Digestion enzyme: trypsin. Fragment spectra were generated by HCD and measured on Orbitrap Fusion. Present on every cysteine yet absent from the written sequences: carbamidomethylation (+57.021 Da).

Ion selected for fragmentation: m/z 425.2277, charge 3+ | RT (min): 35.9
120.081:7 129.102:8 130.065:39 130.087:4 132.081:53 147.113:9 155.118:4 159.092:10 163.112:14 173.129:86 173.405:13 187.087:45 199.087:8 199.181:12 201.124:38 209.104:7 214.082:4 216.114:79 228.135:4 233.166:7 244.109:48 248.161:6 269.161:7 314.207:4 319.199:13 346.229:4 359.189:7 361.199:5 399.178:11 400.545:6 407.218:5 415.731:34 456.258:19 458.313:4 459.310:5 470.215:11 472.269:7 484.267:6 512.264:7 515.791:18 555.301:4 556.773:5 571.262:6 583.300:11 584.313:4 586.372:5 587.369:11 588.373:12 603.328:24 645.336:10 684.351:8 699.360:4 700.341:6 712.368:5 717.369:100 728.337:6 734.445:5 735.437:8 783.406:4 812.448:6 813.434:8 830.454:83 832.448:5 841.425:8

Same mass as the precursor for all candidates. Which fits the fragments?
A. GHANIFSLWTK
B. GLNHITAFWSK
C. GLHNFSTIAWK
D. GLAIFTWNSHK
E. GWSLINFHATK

E, sequence GWSLINFHATK.

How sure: confident
Fragment matches: 147.113 -> y_1 | 248.161 -> y_2 | 319.199 -> y_3 | 456.258 -> y_4 | 603.328 -> y_5 | 717.369 -> y_6 | 359.189 -> y_6++ | 830.454 -> y_7 | 415.731 -> y_7++ | 472.269 -> y_8++ | 515.791 -> y_9++ | 244.109 -> b_2 | 129.102 -> y_1-H2O | 130.087 -> y_1-NH3 | 699.360 -> y_6-H2O | 700.341 -> y_6-NH3 | 812.448 -> y_7-H2O | 813.434 -> y_7-NH3 | 407.218 -> y_7-NH3++ | 216.114 -> a_2 | 173.129 -> internal SL-CO | 201.124 -> internal SL | 209.104 -> internal HA | 228.135 -> internal IN | 314.207 -> internal SLI | 399.178 -> internal NFH | 470.215 -> internal NFHA | 512.264 -> internal INFH | 120.081 -> imm(F) | 159.092 -> imm(W)